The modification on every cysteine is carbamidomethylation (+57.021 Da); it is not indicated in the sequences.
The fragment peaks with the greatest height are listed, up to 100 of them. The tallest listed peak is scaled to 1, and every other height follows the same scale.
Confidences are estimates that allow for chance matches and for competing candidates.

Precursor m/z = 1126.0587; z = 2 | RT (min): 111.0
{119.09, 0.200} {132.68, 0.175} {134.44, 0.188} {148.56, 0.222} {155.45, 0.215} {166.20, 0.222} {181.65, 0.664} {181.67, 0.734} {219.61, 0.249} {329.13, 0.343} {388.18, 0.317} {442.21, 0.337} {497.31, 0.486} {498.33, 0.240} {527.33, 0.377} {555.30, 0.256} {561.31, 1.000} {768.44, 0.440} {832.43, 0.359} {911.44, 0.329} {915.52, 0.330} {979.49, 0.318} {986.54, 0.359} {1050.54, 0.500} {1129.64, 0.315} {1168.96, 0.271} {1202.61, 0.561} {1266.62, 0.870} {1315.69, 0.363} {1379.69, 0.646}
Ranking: {"LTESPACLITDAFGM[Oxidation]TPALAR": "very likely"}
Chemical formula: C97H159N25O32S2; Error: +0.2 ppm; Share of listed intensity explained: 48%; Backbone bonds with an ion: 6 of 20; Protein match: Chaperone protein HtpG (htpG, P9WMJ7); Taxon: Mycobacterium tuberculosis
Peak annotations: 527.33 y5; 832.43 y8; 979.49 y9; 1050.54 y10; 1266.62 y12; 1379.69 y13; 768.44 y8-CH4SO; 986.54 y10-CH4SO; 1202.61 y12-CH4SO; 1315.69 y13-CH4SO; 329.13 int PAC; 442.21 int PACL; 555.30 int PACLI

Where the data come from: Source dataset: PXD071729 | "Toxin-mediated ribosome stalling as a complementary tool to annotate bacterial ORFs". The sample is from Mycobacterium tuberculosis H37Rv. Digestion was done with trypsin. The peptides were measured on Orbitrap Eclipse.